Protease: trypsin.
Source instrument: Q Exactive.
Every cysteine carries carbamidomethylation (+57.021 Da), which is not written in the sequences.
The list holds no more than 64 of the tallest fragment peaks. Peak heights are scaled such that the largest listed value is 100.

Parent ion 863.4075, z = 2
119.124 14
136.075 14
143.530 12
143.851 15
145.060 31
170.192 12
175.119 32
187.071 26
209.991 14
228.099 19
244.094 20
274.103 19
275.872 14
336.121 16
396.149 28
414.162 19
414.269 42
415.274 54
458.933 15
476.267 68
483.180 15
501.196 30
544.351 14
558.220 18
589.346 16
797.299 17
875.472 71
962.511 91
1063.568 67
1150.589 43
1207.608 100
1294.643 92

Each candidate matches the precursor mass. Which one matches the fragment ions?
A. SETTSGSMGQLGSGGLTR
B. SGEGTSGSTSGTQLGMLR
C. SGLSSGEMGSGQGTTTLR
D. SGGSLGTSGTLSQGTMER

Option B: SGEGTSGSTSGTQLGMLR.

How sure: almost certain
Fragment annotation: {"y12": 1207.61, "y13": 1294.64, "y9": 962.51, "y8": 875.47, "y4": 476.27, "y10": 1063.57, "y11": 1150.59, "y1": 175.12, "b2": 145.06, "b6-18": 501.20, "int GE": 187.07, "int GEG": 244.09, "b3": 274.10, "b5-18": 414.16, "b7-18": 558.22, "y5": 589.35}